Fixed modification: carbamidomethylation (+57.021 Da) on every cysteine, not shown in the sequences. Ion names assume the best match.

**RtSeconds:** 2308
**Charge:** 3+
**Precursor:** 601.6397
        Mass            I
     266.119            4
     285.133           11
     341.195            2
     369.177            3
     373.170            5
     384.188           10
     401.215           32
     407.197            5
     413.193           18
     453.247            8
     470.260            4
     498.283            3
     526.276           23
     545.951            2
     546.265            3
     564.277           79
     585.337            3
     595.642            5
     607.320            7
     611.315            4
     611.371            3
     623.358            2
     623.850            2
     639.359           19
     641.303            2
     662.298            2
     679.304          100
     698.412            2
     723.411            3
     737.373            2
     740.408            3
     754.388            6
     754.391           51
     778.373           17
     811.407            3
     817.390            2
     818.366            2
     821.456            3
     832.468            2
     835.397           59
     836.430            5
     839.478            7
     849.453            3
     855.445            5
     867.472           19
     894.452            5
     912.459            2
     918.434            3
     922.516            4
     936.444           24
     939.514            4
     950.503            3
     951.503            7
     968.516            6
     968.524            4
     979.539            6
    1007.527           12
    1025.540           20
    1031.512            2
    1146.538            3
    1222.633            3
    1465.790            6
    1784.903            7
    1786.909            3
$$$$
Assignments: b(2) 285.133; int. TGVD 373.170; y(3)-NH3 384.188; y(3) 401.215; b(3) 413.193; int. QLID 470.260; a(4) 498.283; b(4) 526.276; y(4)-H2O 546.265; y(4) 564.277; parent-H2O^3 595.642; b(11)-H2O^2 611.315; b(5) 639.359; y(5) 679.304; b(6) 754.388; y(6) 778.373; y(7)-H2O 817.390; y(7)-NH3 818.366; y(7) 835.397; a(7) 839.478; b(7)-H2O 849.453; b(7) 867.472; y(8)-H2O 918.434; y(8) 936.444; b(8)-H2O 950.503; b(8) 968.516; b(9)-H2O 1007.527; b(9) 1025.540; y(9)-H2O 1031.512; y(10)-H2O 1146.538
Best match: FHQLIDLTGVDYPER [high]
Modified residues: none
Precursor error: -1.5 ppm
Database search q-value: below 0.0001
Order not fixed by the main ion series: F1-H2, P13-R15

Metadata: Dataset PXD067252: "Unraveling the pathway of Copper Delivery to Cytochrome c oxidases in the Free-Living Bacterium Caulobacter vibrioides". The biological material was derived from Caulobacter vibrioides NA1000. Experimental condition: strain: NA1000; material: whole cells. The digestion used trypsin. The mass spectrometer used for acquisition was timsTOF Pro.